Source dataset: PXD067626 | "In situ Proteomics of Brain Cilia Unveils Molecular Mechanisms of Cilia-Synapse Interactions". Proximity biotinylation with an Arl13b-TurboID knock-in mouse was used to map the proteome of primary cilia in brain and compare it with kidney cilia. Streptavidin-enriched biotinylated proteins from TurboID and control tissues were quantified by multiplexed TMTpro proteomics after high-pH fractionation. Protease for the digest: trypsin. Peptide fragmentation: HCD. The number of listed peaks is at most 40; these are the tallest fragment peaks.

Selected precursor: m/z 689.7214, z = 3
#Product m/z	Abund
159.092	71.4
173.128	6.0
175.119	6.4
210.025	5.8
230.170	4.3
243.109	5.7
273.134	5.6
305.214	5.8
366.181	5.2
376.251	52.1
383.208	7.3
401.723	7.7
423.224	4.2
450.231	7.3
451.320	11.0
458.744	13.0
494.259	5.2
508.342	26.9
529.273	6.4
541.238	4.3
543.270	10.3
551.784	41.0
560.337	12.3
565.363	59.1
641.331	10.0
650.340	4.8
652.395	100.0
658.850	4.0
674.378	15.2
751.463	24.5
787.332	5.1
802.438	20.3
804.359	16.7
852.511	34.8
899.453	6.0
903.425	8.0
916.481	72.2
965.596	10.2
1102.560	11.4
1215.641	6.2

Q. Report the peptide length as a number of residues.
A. Peptide length = 14 residues.

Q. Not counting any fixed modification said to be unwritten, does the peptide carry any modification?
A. Yes. The peptide carries the following: a TMTpro tag on the N-terminus and a TMTpro tag on K14.

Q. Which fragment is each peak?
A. 451.320 y1+ +K[TMTpro], 508.342 y2+ +G, 565.363 y3+ +G, 652.395 y4+ +S, 751.463 y5+ +V, 852.511 y6+ +T, 965.596 y7+ +L, 376.251 b1+ +[TMTpro]-A, 560.337 b3+ +PS, 674.378 b4+ +N, 802.438 b5+ +Q, 916.481 b6+ +N, 1102.560 b7+ +W, 1215.641 b8+ +L, 899.453 b6-NH3+, 243.109 internal-NQ, 541.238 internal-PSNQN, 159.092 imm W, 305.214 whole tag

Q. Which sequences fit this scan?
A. {"[TMTpro]-APSNQNWLTVSGGK[TMTpro]": "99%"}

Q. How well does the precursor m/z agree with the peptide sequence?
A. Error in ppm: +0.9 (calculated m/z 689.7208).

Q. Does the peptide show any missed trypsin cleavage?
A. No.